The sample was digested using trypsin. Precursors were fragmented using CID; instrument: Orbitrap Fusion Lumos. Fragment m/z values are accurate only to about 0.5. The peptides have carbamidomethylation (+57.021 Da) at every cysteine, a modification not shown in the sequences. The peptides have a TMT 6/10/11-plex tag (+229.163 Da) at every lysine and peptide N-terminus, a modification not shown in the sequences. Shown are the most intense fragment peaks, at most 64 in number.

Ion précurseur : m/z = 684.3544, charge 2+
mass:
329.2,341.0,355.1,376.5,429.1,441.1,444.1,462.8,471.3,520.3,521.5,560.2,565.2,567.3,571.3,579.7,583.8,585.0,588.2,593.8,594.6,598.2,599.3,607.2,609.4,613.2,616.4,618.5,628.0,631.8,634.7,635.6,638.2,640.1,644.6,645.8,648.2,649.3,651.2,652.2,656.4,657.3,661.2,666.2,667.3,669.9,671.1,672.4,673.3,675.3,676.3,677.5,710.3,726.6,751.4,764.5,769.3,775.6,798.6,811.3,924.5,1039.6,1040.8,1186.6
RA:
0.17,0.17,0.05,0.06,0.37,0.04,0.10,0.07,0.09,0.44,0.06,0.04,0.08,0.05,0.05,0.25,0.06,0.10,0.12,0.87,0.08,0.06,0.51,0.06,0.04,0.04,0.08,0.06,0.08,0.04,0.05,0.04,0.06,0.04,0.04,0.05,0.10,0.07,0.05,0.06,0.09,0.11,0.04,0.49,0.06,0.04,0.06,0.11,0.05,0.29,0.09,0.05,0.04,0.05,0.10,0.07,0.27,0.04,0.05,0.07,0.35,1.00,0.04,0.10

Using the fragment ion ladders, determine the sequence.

The precursor's neutral mass is 1366.694 Da, given m/z 684.3544 and charge 2+.

y ladder, read from the C-terminal end, beginning with water plus a proton (19.018):
y2 329.2: +310.2 = a gap that may be F + Y, or M(+15.99) + Y (this step gives no order)
y3 444.1: +114.9 = D
y5 672.4: +228.3 = a gap that may be D + L/I, or E + V, or M + P, or N + N (this step gives no order)
y6 769.3: +96.9 = P
Remainder from the last y ion to MH+: 598.4 = a gap, not read here

The b series is read from the N-terminus and starts from a proton (1.007):
b2 471.3: +470.3 = a gap that may be L/I + Q, after taking off the terminal +229.16 (this step gives no order)
b3 599.3: +128.0 = Q
b5 811.3: +212.0 = a gap that may be D + P, or L/I + V (this step gives no order)
b6 924.5: +113.2 = L/I
b7 1039.6: +115.1 = D
b8 1186.6: +147.0 = F
Last b ion to whole peptide (MH+, less water): 163.1 = Y

Joining the ladders at b 811.3 and y 672.4: 115.0 = D

Partial sequence: {470.3}QPDLDFY. L stands for leucine or isoleucine, which have the same mass.

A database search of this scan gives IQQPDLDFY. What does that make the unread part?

[+229.1629]-IQ accounts for the 470.3 gap (calc. 470.306).
The peptide's calculated mass is 1366.697 Da.

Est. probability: 99%
Peak identities:
  329.2 y2
  444.1 y3
  471.3 b2
  599.3 b3
  672.4 y5
  673.3 y5 isotope
  675.3 p-18^2+
  769.3 y6
  811.3 b5
  924.5 b6
  1039.6 b7
  1040.8 b7 isotope
  1186.6 b8